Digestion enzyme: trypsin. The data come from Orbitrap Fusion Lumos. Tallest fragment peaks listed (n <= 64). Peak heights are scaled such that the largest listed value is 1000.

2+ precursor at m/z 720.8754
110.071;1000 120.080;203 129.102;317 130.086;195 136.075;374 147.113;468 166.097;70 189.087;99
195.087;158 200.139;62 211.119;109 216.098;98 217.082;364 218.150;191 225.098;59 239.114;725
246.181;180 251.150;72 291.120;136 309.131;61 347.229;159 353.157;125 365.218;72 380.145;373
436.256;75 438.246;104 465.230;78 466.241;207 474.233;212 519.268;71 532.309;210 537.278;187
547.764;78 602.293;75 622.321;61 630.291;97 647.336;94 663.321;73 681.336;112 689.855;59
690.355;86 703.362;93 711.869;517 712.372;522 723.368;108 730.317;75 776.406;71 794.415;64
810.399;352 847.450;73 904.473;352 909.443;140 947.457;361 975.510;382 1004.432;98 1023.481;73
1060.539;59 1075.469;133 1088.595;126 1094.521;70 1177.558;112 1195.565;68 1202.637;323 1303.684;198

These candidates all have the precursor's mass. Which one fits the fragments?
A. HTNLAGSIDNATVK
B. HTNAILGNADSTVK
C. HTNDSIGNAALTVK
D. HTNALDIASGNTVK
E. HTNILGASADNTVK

A. Compare the matched b and y ions: 22 for A, 13 for B, 11 for C, 13 for D and 15 for E.

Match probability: 0.99
Annotated peaks: 110.071 = H immonium, 129.102 = y1-H2O, 130.086 = y1-NH3, 147.113 = y1, 211.119 = a2, 216.098 = int TN, 239.114 = b2, 246.181 = y2, 347.229 = y3, 353.157 = b3, 438.246 = a4, 466.241 = b4, 519.268 = b5-H2O, 532.309 = y5, 537.278 = b5, 547.764 = b11++, 647.336 = y6, 663.321 = b7-H2O, 681.336 = b7, 711.869 = precursor-H2O++, 712.372 = precursor-H2O++ iso1, 776.406 = b8-H2O, 794.415 = b8, 847.450 = y8, 904.473 = y9, 909.443 = b9, 975.510 = y10, 1023.481 = b10, 1088.595 = y11, 1094.521 = b11, 1177.558 = b12-H2O, 1195.565 = b12, 1202.637 = y12, 1303.684 = y13
Further peaks fit a co-eluting peptide: SEYIHSTGEAFAK (2+), giving 217.082 = b2, 218.150 = y2, 365.218 = y3, 380.145 = b3, 436.256 = y4, 622.321 = y6, 630.291 = b5, 723.368 = y7, 810.399 = y8, 947.457 = y9, 1004.432 = b9, 1060.539 = y10, 1075.469 = b10